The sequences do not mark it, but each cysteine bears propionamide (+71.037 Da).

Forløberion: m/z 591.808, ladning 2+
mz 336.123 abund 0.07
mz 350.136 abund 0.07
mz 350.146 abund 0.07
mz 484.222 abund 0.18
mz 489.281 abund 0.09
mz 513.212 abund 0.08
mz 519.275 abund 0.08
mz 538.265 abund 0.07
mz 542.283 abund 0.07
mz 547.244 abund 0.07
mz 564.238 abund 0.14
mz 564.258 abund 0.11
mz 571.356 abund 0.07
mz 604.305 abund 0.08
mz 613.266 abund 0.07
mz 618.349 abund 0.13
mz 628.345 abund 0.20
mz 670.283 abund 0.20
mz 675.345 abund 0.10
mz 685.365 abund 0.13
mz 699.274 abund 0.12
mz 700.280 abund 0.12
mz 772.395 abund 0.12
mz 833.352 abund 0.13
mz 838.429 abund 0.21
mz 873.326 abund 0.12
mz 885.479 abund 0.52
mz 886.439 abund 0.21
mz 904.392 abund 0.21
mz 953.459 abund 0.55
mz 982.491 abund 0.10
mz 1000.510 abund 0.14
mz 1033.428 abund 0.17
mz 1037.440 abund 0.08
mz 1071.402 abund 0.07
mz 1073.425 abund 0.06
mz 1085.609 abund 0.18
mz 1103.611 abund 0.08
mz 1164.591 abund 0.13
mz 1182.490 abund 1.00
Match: TKDGYVEVSGK
Confidence in the match: 90%
Formula: C51H83N13O19 | Intensity explained: 16% | Bond coverage: 4 of 10 | Protein: Heat shock protein beta-8 (HSPB8, Q9UJY1) | Residues: 114-124 | Organism: Homo sapiens | Stretches of unproven order: T1-K2, G4-Y5, E7-K11
Fragment annotation:
mz 336.123 abund 0.07 ?
mz 350.136 abund 0.07 ?
mz 350.146 abund 0.07 ?
mz 484.222 abund 0.18 ?
mz 489.281 abund 0.09 ?
mz 513.212 abund 0.08 ?
mz 519.275 abund 0.08 y5
mz 538.265 abund 0.07 ?
mz 542.283 abund 0.07 ?
mz 547.244 abund 0.07 b5-H2O
mz 564.238 abund 0.14 ?
mz 564.258 abund 0.11 ?
mz 571.356 abund 0.07 ?
mz 604.305 abund 0.08 ?
mz 613.266 abund 0.07 ?
mz 618.349 abund 0.13 y6
mz 628.345 abund 0.20 ?
mz 670.283 abund 0.20 ?
mz 675.345 abund 0.10 ?
mz 685.365 abund 0.13 ?
mz 699.274 abund 0.12 ?
mz 700.280 abund 0.12 ?
mz 772.395 abund 0.12 ?
mz 833.352 abund 0.13 ?
mz 838.429 abund 0.21 y8
mz 873.326 abund 0.12 ?
mz 885.479 abund 0.52 ?
mz 886.439 abund 0.21 ?
mz 904.392 abund 0.21 ?
mz 953.459 abund 0.55 y9
mz 982.491 abund 0.10 ?
mz 1000.510 abund 0.14 ?
mz 1033.428 abund 0.17 ?
mz 1037.440 abund 0.08 ?
mz 1071.402 abund 0.07 ?
mz 1073.425 abund 0.06 ?
mz 1085.609 abund 0.18 ?
mz 1103.611 abund 0.08 ?
mz 1164.591 abund 0.13 ?
mz 1182.490 abund 1.00 ?

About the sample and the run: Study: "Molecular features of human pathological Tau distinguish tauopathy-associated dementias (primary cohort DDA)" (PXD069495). The sample originates from Homo sapiens. Sample details: material: cerebral cortex; clinical group: Alzheimer disease; extract: sarkosyl-insoluble fraction. Protease: trypsin. Instrument of acquisition: timsTOF Pro.